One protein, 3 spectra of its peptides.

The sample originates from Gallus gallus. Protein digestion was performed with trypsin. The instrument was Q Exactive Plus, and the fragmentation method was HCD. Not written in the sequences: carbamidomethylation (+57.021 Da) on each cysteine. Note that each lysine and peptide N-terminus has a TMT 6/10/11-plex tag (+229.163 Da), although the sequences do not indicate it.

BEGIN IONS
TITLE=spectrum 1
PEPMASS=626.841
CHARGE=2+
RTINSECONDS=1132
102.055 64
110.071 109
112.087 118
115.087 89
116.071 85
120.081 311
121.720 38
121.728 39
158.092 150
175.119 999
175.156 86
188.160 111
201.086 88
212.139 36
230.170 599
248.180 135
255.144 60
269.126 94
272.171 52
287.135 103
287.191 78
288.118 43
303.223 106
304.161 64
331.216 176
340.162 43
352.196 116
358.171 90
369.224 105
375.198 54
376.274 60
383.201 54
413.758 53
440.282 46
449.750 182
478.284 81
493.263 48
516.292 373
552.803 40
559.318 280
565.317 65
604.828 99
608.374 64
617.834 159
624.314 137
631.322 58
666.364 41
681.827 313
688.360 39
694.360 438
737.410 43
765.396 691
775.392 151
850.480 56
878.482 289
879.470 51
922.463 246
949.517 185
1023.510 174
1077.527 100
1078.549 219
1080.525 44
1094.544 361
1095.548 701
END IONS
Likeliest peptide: TFSEALAER - 99%
Fragment assignments: 102.055 [imm. E] | 112.087 [imm. R-NH3] | 120.081 [imm. F] | 158.092 [y1-NH3] | 175.119 [y1] | 201.086 [int(EA)] | 230.170 [whole tag] | 287.135 [y2-NH3] | 288.118 [int(SEA)] | 303.223 [a1] | 304.161 [y2] | 331.216 [b1] | 358.171 [y3-NH3] | 375.198 [y3] | 478.284 [b2] | 559.318 [y5] | 565.317 [b3] | 617.834 [parent-H2O²⁺] | 666.364 [a4] | 688.360 [y6] | 694.360 [b4] | 765.396 [b5] | 775.392 [y7] | 850.480 [a6] | 878.482 [b6] | 922.463 [y8] | 949.517 [b7] | 1078.549 [b8]

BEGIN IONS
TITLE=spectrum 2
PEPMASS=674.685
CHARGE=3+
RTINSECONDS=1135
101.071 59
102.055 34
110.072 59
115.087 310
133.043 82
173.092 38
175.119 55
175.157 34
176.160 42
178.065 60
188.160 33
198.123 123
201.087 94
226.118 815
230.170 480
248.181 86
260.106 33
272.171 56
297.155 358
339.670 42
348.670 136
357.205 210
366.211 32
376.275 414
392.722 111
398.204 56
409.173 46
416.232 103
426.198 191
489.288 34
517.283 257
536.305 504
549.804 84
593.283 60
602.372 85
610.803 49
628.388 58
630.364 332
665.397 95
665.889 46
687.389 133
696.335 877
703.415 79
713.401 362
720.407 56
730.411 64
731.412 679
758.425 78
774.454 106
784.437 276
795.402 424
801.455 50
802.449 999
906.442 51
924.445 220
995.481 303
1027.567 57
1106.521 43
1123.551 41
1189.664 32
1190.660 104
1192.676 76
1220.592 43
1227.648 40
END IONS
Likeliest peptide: GETLTAPQAEVCCK - 99%
Fragment assignments: 101.071 [imm. Q] | 102.055 [imm. E] | 133.043 [imm. C(cam)] | 173.092 [int(TA)] | 198.123 [int(PQ-CO)] | 201.087 [int(AE)] | 226.118 [int(PQ)] | 230.170 [whole tag] | 260.106 [int(VC)] | 297.155 [int(APQ)] | 348.670 [y3²⁺] | 376.275 [y1] | 398.204 [y4²⁺] | 416.232 [b2] | 426.198 [int(PQAE)] | 489.288 [a3] | 517.283 [b3] | 536.305 [y2] | 602.372 [a4] | 610.803 [y8²⁺] | 630.364 [b4] | 696.335 [y3] | 703.415 [a5] | 713.401 [b5-H2O] | 731.412 [b5] | 774.454 [a6] | 784.437 [b6-H2O] | 795.402 [y4] | 802.449 [b6] | 906.442 [y5-H2O] | 924.445 [y5] | 995.481 [y6] | 1027.567 [b8] | 1106.521 [y7-NH3] | 1220.592 [y8] | 1227.648 [b10]

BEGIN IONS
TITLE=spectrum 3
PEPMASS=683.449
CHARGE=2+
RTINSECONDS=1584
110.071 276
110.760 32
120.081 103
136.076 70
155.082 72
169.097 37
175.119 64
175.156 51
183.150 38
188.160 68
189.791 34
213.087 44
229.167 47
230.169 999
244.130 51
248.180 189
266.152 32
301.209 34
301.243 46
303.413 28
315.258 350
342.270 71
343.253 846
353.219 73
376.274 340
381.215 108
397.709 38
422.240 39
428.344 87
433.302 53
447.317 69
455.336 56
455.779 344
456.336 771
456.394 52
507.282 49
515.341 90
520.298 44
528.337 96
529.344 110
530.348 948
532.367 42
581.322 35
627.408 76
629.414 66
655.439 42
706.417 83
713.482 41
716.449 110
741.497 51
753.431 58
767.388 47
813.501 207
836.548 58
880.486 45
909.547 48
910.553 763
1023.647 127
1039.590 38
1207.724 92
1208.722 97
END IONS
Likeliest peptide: ILPPSVPGK - 99%
Fragment assignments: 155.082 [int(PG)] | 230.169 [whole tag] | 315.258 [a1] | 343.253 [b1] | 376.274 [y1] | 381.215 [int(PPSV)] | 428.344 [a2] | 455.779 [y7²⁺] | 456.336 [b2] | 530.348 [y3] | 629.414 [y4] | 716.449 [y5] | 813.501 [y6] | 836.548 [b6] | 910.553 [y7]

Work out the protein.
Zinc finger CCCH domain-containing protein 11A (ZC3H11A, Q5ZJJ1).

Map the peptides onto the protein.
GETLTAPQAEVCCK (346-359), TFSEALAER (377-385), ILPPSVPGK (415-423).

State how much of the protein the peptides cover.
Out of 723 residues, 32; that is 4%.